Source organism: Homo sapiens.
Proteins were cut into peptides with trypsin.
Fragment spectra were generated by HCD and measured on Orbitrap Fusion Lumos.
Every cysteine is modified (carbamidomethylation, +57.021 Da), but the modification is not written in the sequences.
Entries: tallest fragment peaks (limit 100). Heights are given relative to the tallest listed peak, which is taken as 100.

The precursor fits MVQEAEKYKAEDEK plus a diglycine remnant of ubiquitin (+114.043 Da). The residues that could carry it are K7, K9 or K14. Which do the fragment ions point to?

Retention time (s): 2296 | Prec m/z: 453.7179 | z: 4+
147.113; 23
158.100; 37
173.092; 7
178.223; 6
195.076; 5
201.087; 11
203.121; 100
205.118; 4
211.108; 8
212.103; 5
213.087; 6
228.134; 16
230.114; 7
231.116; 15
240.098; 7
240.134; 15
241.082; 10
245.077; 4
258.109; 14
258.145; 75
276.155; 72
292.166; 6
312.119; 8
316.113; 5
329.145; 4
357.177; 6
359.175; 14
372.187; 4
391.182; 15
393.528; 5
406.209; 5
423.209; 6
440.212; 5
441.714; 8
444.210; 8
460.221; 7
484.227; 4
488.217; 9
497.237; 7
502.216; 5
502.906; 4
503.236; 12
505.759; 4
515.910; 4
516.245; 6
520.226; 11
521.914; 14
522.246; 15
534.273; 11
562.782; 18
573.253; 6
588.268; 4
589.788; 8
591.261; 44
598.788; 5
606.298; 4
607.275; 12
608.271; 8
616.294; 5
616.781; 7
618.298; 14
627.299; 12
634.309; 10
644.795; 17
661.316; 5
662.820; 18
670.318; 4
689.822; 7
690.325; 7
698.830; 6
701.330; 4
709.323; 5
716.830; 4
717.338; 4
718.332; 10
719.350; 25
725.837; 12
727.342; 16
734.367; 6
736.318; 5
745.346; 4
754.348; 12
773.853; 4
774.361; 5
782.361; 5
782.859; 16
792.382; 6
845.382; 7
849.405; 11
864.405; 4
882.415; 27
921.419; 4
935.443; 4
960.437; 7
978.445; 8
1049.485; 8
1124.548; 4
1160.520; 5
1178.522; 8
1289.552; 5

y7^2 at 441.714, y6 at 719.350 and y7 at 882.415 will fit K7 but will not fit K9. Supporting ion data: y2 at 276.155, y5 at 591.261 and y7 at 882.415. Fit: K7, not K14. K7 carries the modification: MVQEAEK(+114.04)YKAEDEK.

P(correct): 0.99
Fragment ions: 147.113 -> y1; 173.092 -> int EA-28; 201.087 -> int EA; 203.121 -> a2; 228.134 -> int VQ; 230.114 -> int QE-28; 231.116 -> b2; 240.098 -> int QE-18; 245.077 -> int ED; 258.109 -> int QE; 258.145 -> y2-18; 276.155 -> y2; 292.166 -> int YK; 316.113 -> int AED; 329.145 -> int QEA; 357.177 -> int VQE; 359.175 -> b3; 372.187 -> int EK(+114.04); 391.182 -> y3; 406.209 -> int K(+114.04)Y; 441.714 -> y7^2; 444.210 -> int KAED; 460.221 -> a4; 488.217 -> b4; 502.216 -> y4-18; 520.226 -> y4; 562.782 -> y8^2; 573.253 -> y5-18; 591.261 -> y5; 618.298 -> y9-18^2; 627.299 -> y9^2; 662.820 -> y10^2; 718.332 -> y11-18^2; 719.350 -> y6; 727.342 -> y11^2; 782.361 -> y12-18^2; 782.859 -> y12-17^2; 864.405 -> y7-18; 882.415 -> y7; 1124.548 -> y8